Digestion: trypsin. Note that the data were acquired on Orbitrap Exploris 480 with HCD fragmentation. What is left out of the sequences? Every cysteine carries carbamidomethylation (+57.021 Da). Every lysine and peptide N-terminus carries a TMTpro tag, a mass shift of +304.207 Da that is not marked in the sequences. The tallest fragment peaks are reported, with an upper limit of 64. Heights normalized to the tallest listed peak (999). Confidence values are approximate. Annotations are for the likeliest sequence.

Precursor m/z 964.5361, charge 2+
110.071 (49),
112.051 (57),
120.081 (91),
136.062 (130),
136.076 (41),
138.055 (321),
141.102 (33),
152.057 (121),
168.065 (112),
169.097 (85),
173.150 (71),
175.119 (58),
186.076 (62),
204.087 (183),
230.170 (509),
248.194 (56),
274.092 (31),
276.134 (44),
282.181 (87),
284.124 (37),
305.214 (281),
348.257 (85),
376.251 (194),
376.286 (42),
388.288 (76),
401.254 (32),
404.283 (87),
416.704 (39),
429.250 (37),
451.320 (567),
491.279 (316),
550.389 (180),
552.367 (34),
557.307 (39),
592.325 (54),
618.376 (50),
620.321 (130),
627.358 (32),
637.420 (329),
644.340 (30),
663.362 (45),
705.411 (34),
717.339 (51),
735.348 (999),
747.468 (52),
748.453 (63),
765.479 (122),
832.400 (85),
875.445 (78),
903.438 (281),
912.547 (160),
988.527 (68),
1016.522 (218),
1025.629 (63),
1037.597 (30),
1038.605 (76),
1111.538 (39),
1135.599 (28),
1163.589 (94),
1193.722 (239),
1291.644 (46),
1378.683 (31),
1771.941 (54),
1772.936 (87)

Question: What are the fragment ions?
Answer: y1 +K at 451.320, y2 +V at 550.389, y3 +S at 637.420, y4 +Q at 765.479, y5 +F at 912.547, y6 +L at 1025.629, y8 +PA at 1193.722, b1 +A at 376.251, b2 +D at 491.279, b3 +E at 620.321, b4 +D at 735.348, b5 +P at 832.400, b6 +A at 903.438, b7 +L at 1016.522, b8 +F at 1163.589, b9 +Q at 1291.644, b10 +S at 1378.683, y4-H2O at 747.468, y4-NH3 at 748.453, b4-H2O at 717.339, a1 at 348.257, a3 at 592.325, a6 at 875.445, a7 at 988.527, a8 at 1135.599, internal PA-CO at 141.102, internal PA at 169.097, internal FQ at 276.134, internal PAL at 282.181, internal DPA at 284.124, internal PALF at 429.250, internal PALFQ at 557.307, internal PALFQS at 644.340, F immonium at 120.081, whole tag at 305.214

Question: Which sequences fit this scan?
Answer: ADEDPALFQSVK
ID confidence: firm, 99%